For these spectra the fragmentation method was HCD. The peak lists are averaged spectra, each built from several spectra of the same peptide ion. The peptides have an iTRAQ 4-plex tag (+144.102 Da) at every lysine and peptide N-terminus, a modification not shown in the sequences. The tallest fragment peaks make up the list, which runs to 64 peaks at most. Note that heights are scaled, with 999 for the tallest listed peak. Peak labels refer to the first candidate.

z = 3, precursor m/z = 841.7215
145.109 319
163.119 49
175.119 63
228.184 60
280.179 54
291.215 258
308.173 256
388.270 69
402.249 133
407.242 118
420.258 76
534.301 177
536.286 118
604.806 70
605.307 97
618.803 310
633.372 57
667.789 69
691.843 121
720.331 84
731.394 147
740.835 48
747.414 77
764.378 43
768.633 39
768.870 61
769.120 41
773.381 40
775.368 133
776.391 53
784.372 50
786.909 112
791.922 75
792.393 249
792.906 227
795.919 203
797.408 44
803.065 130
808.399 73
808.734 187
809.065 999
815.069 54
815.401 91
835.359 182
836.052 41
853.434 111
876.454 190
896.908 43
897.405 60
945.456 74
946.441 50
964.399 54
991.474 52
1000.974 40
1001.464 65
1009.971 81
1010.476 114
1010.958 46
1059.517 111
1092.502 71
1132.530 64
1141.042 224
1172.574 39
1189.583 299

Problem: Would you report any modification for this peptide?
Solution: Yes, the peptide is modified: phosphorylation on S4.

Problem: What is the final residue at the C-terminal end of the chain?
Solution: The residue is lysine (K).

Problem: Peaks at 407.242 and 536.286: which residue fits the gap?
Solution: The gap is 129.044, which matches glutamate (E), residue mass 129.043.

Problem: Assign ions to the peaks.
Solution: 291.215 y1 +K | 420.258 y2 +E | 534.301 y3 +N | 633.372 y4 +V | 747.414 y5 +N | 876.454 y6 +E | 991.474 y7 +D | 1189.583 y9 +PT | 731.394 y10++ +K | 795.919 y11++ +E | 853.434 y12++ +D | 308.173 b1 +Y | 407.242 b2 +V | 536.286 b3 +E | 667.789 b8++ | 402.249 y2-H2O | 786.909 y11-H2O++ | 945.456 y14-H3PO4++ | 1009.971 y15-H3PO4++ | 1059.517 y16-H3PO4++ | 605.307 b4-H3PO4 | 720.331 b5-H3PO4 | 835.359 b6-H3PO4 | 964.399 b7-H3PO4 | 618.803 b8-H3PO4++ | 775.368 b11-H3PO4++ | 896.908 b13-H3PO4++ | 946.441 b14-H3PO4++ | 280.179 a1 | 809.065 prec-H3PO4+++ | 836.052 prec-NH3+++ | 145.109 whole tag | 897.405 b13-H3PO4++ 13C | 1010.476 y15-H3PO4++ 13C

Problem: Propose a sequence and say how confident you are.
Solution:
#1 YVES[Phospho]DDEKPTDENVNEK	99%

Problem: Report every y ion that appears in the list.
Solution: y1, y2, y3, y4, y5, y6, y7, y9, y10, y11 and y12.

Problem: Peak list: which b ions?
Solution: b1, b2, b3 and b8.